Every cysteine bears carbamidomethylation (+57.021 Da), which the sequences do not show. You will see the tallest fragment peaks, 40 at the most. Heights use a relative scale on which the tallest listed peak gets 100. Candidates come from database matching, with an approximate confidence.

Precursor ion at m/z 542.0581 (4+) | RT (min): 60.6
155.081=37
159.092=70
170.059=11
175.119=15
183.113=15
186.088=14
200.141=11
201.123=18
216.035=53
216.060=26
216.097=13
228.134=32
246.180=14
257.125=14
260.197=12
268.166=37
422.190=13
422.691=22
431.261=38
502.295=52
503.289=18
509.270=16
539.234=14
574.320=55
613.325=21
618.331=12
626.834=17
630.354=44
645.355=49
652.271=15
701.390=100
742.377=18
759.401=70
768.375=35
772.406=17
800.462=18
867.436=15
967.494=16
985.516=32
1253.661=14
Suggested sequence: EKYHVQTVPGLLVAQAGQVK (probable, 90%)
Modifications: none
Monoisotopic mass: 2164.2004 Da
Precursor mass error: +1.3 ppm
Matched intensity: 41%
Protein: Conjugal transfer protein TraF (traF, A0AAX1K2F8)
Protein's organism: Streptococcus mutans
Stretches of unproven order: E1-V8, P9-L11, G17-Q18, V19-K20
Fragment assignments: y2 at 246.180; internal QAG at 257.125; internal PGL at 268.166; y4 at 431.261; y5 at 502.295; y6-NH3 at 613.325; b11-NH3++ at 618.331; b11++ at 626.834; y6 at 630.354; y7 at 701.390; b6-NH3 at 768.375; y8 at 800.462; b8-H2O at 967.494; b8 at 985.516

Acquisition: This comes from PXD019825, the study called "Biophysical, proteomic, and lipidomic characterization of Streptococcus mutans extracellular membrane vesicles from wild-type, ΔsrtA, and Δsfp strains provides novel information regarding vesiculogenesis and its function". Sample organism: Streptococcus mutans serotype C. The sample: material: cytoplasmic membrane; medium: Terleckyj defined medium; genotype: srtA deletion. Proteolysis was carried out with trypsin. Spectra from Q Exactive HF.